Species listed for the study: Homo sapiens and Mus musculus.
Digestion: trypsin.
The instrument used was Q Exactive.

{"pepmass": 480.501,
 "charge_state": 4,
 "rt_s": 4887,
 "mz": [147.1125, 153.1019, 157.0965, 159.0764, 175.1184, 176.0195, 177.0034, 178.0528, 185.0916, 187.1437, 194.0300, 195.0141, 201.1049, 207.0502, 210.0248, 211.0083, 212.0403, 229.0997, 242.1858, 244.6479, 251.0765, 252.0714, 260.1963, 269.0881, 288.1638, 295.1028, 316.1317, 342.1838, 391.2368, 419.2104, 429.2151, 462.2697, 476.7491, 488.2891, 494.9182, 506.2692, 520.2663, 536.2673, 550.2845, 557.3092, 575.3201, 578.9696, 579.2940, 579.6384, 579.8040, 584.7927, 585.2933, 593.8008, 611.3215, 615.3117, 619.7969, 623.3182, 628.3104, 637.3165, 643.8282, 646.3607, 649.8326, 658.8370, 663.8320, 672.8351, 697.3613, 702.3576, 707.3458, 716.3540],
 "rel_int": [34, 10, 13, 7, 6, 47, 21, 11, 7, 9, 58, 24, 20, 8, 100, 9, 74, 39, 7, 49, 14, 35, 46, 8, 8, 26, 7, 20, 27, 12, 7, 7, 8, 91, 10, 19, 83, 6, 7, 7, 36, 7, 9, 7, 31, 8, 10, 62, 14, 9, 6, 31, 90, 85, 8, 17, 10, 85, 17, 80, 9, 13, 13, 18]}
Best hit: SPIRQDRGEFSASPMLK
How sure: 99%
Mods: none
Molecular formula: C82H135N25O26S
Monoisotopic mass: 1917.9731 Da
Matched intensity: 56%
Protein: Serine/arginine repetitive matrix protein 2 (SRRM2, Q9UQ35)
Protein positions: 1112-1128
Taxon: Homo sapiens
Precursor neutral mass: 1917.975 Da
Residues whose order the peaks leave open: I3-D6, R7-E9
What each peak is:
- y4, 488.2891
- b11-H2O^2, 628.3104
- b11^2, 637.3165
- b9^2, 520.2663
- b12^2, 672.8351
- b10^2, 593.8008
- y4^2, 244.6479
- y2, 260.1963
- PM internal, 229.0997
- y5, 575.3201
- y1, 147.1125
- y3, 391.2368
- PM-CO internal, 201.1049
- PML internal, 342.1838
- b13^2, 716.3540
- b12-H2O^2, 663.8320
- y6, 646.3607
- y16^3, 611.3215
- b13-H2O^2, 707.3458
- a2, 157.0965
- b10-NH3^2, 585.2933
- b6, 697.3613
- b10-H2O^2, 584.7927
- y5^2, 288.1638
- b2, 185.0916
- y2-H2O, 242.1858
- y5-H2O, 557.3092
- SA internal, 159.0764
- y15^3, 578.9696
- SPM internal, 316.1317
- SPML internal, 429.2151